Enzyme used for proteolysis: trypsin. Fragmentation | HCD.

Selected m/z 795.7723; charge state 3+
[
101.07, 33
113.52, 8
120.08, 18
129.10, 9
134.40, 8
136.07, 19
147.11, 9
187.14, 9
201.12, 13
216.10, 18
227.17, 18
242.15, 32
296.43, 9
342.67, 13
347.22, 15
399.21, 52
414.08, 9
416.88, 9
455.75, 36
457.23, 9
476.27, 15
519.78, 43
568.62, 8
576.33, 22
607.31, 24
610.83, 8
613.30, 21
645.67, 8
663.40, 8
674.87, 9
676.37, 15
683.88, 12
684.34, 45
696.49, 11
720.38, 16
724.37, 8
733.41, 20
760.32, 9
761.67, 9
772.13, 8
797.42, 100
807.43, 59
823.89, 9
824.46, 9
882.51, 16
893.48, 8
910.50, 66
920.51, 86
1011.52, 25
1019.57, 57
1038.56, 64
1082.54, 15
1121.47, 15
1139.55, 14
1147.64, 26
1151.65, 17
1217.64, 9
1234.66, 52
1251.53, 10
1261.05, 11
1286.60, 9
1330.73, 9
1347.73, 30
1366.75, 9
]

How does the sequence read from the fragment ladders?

Given a precursor m/z of 795.7723 and a charge of 3+, the neutral mass equals 2384.295 Da.

y series, read from the C-terminus, beginning at water plus a proton (19.018):
y1 147.11: +128.09 = K
y3 347.22: +200.11 = possibly L/I + S, or T + V (order not shown)
y4 476.27: +129.05 = E
y5 607.31: +131.04 = M
y6 720.38: +113.07 = L/I
y7 807.43: +87.05 = S
y8 920.51: +113.08 = L/I
y9 1019.57: +99.06 = V
y10 1147.64: +128.07 = Q
y11 1234.66: +87.02 = S
y12 1347.73: +113.07 = L/I
From: last y ion; to: whole peptide (MH+); difference: 1037.57 = a stretch of undetermined residues

Reading from the N-terminal end, the b series starts at a proton (1.007):
b? 613.30: +612.29 = a stretch of undetermined residues
b? 684.34: +71.04 = A
b? 797.42: +113.08 = L/I
b? 910.50: +113.08 = L/I
b? 1038.56: +128.06 = Q
b? 1151.65: +113.09 = L/I
b? 1366.75: +215.10 = possibly N + T, or Q + S (order not shown)

What the steps support is [612.29 Da]ALLQLSQVLSLME[200.11 Da]K; they leave the rest open. Leu and Ile weigh the same, so both are written L.

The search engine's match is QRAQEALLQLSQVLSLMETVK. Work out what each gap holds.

QRAQE weighs 612.298, for the gap of 612.29.
TV weighs 200.116, for the gap of 200.11.
Total: 2384.310 Da calculated, 2384.295 Da from the precursor.

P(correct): 99%
Interpreted peaks: 147.11 is y1+, 347.22 is y3+, 476.27 is y4+, 607.31 is y5+, 720.38 is y6+, 807.43 is y7+, 920.51 is y8+, 1019.57 is y9+, 1147.64 is y10+, 1234.66 is y11+, 1347.73 is y12+, 613.30 is b5+, 684.34 is b6+, 342.67 is b6++, 797.42 is b7+, 399.21 is b7++, 910.50 is b8+, 455.75 is b8++, 1038.56 is b9+, 519.78 is b9++, 1151.65 is b10+, 576.33 is b10++, 1366.75 is b12+, 683.88 is b12++, 733.41 is b13++, 129.10 is y1-H2O+, 1217.64 is y11-NH3+, 1330.73 is y12-NH3+, 893.48 is b8-NH3+, 610.83 is b11-H2O++, 674.87 is b12-H2O++, 824.46 is b15-H2O++, 1011.52 is b18-NH3++, 101.07 is a1+, 882.51 is a8+, 201.12 is int(LS), 216.10 is int(SQ), 227.17 is int(LL), 242.15 is int(LQ)